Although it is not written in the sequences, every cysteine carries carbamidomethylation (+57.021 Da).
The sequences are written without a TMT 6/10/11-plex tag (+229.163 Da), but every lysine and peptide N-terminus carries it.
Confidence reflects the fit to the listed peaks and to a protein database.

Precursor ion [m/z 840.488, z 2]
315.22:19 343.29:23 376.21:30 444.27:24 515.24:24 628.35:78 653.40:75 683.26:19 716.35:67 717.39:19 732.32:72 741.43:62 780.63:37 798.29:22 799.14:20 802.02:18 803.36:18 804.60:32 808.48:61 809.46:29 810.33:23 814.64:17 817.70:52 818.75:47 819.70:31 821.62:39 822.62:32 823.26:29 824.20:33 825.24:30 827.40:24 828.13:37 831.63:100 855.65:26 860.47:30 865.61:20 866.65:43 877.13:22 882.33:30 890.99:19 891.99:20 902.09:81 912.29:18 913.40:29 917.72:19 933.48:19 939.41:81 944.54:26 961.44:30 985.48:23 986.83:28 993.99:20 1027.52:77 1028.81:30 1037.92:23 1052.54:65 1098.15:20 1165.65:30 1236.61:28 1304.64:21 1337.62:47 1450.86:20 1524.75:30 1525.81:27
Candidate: LTALLGNDNYK
Estimated confidence: secure, 99%
Other candidates: n/a
Mods: only the fixed ones | Elemental formula: C70[13C]8H128N16[15N]2O22 | Bond coverage: 8 of 10 | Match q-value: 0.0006 | Protein: Kinesin-associated protein 3 (KIFAP3, Q92845) | Protein's organism: Homo sapiens | Precursor neutral mass: 1678.961 Da
Ion assignments: 831.63 (p-18^2+), 939.41 (y6), 628.35 (b4), 1027.52 (b8), 653.40 (y3), 1052.54 (y7), 741.43 (b5), 1337.62 (y10), 882.33 (y5), 1165.65 (y8), 376.21 (y1), 1236.61 (y9), 444.27 (b2), 515.24 (b3), 343.29 (b1), 1304.64 (b10), 315.22 (a1)

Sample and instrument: The sample is from Homo sapiens. Protein digestion was performed with trypsin. Fragmentation: CID; instrument: Orbitrap Fusion. Fragment tolerance: 0.5 m/z.